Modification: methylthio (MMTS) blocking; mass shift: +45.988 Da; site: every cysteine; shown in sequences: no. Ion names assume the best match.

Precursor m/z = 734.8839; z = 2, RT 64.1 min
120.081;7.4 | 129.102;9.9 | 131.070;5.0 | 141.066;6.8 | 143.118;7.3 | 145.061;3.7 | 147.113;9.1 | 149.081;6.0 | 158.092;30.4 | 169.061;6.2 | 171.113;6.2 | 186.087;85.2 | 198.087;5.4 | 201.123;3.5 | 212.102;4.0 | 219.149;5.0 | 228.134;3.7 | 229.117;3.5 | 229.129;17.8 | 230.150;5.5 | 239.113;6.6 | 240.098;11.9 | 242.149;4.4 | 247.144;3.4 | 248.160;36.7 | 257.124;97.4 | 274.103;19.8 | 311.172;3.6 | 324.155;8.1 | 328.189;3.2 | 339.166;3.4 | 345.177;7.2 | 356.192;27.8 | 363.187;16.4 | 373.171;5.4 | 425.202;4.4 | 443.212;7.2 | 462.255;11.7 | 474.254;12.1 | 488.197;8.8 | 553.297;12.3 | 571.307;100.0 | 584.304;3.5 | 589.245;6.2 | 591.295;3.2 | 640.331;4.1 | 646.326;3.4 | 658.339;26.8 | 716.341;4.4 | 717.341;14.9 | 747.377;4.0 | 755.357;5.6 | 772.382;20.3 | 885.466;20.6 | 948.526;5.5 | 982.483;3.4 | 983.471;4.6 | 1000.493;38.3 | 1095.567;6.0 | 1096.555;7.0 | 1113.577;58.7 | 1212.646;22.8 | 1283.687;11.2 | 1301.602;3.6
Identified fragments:
147.113 y1 +K
248.160 y2 +T
474.254 y4 +PE
571.307 y5 +P
658.339 y6 +S
772.382 y7 +N
885.466 y8 +L
1000.493 y9 +D
1113.577 y10 +L
1212.646 y11 +V
1283.687 y12 +A
186.087 b2 +NA
257.124 b3 +A
356.192 b4 +V
584.304 b6 +LD
129.102 y1-H2O
230.150 y2-H2O
553.297 y5-H2O
640.331 y6-H2O
755.357 y7-NH3
982.483 y9-H2O
983.471 y9-NH3
1095.567 y10-H2O
1096.555 y10-NH3
169.061 b2-NH3
239.113 b3-H2O
240.098 b3-NH3
339.166 b4-NH3
158.092 a2
229.129 a3
143.118 internal AV-CO
171.113 internal AV
201.123 internal LD-CO
228.134 internal LN
229.117 internal LD
242.149 internal AAV
324.155 internal PPE
425.202 internal PPET
Interpretation: NAAVLDLNSPPETK [very strong, 99%]
PTMs: none
Formula: C63H105N17O23
Theoretical neutral mass: 1467.7569 Da
Cleavages seen: 11 of 13
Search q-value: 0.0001
Measured neutral mass: 1467.753 Da

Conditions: Sample species: Marchantia polymorpha. Digestion protease: trypsin. Acquisition details: instrument Orbitrap Exploris 480, fragmentation HCD.